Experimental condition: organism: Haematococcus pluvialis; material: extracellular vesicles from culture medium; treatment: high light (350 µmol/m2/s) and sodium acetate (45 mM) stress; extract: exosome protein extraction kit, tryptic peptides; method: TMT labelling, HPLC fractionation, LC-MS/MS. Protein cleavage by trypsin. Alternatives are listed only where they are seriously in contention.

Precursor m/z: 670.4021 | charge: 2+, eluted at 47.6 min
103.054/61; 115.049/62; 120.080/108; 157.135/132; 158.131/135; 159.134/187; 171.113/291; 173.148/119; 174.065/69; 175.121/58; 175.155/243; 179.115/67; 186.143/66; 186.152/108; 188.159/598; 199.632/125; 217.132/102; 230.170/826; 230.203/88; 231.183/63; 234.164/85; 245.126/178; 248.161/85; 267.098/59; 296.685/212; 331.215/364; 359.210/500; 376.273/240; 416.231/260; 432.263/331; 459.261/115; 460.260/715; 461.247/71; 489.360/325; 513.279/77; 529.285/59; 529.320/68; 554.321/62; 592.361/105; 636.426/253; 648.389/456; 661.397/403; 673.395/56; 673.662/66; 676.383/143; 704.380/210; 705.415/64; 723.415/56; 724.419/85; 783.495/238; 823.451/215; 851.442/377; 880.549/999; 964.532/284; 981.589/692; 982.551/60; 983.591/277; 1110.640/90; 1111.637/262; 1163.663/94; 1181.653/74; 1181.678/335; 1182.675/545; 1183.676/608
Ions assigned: 376.273 y1 +K(+229.16) | 489.360 y2 +L | 636.426 y3 +F | 783.495 y4 +F | 880.549 y5 +P | 981.589 y6 +T | 359.210 b1 +(+229.16)-E | 460.260 b2 +T | 704.380 b4 +PF | 851.442 b5 +F | 964.532 b6 +L | 331.215 a1 | 432.263 a2 | 529.320 a3 | 676.383 a4 | 823.451 a5 | 661.397 prec-H2O++ | 217.132 int PF-CO | 245.126 int PF | 120.080 imm(F) | 230.170 cleaved tag
Candidate peptides:
- (+229.16)-ETPFFLK(+229.16) (99%)
Modified residues: a TMT 6/10/11-plex tag on the N-terminus and a TMT 6/10/11-plex tag on K7
Matched intensity: 53%
Bond coverage: 6 of 6
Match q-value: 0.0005
Precursor neutral mass: 1338.790 Da
Order not shown by the fragments: none